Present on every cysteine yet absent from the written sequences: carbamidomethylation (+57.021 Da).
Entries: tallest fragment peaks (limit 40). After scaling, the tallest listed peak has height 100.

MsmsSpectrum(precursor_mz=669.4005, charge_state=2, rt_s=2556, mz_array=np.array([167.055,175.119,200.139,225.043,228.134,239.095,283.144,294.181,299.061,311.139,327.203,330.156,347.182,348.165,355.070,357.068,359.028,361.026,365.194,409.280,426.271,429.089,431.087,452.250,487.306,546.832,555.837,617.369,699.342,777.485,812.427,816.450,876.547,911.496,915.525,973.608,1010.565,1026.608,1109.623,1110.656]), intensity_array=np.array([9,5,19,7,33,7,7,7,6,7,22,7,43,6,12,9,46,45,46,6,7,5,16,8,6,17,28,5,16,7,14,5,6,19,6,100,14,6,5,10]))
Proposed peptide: NIHPVVIISAFK (confidence 99%)
Modified residues: none
Precursor mass error: -0.2 ppm
Bond coverage: 6 of 11
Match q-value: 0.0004
Observed mass: 1336.786 Da
Assigned peaks:
a2	200.139
b2	228.134
y2	294.181
b3-H2O	347.182
b3-NH3	348.165
b3	365.194
internal-PVVI	409.280
y4	452.250
y9^2+	487.306
y10-H2O^2+	546.832
y10^2+	555.837
y7	777.485
y8	876.547
y9	973.608
b10-H2O	1026.608
y10	1110.656

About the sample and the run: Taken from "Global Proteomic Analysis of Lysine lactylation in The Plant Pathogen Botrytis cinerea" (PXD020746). Mycelia grown in YEPD, lysed in urea buffer, TCA/acetone precipitated, trypsin digested, high-pH reverse-phase fractionated, anti-lactyllysine immunoaffinity enriched; nanoLC C18 reversed-phase, Q Exactive Orbitrap data-dependent MS/MS. Sample details: organism: Botrytis cinerea; strain: B05.10; material: mycelium; genotype: wild type; medium: YEPD; extract: anti-lactyllysine enriched tryptic peptides. The proteins were cleaved with trypsin. Precursors were fragmented using HCD; instrument: Q Exactive HF.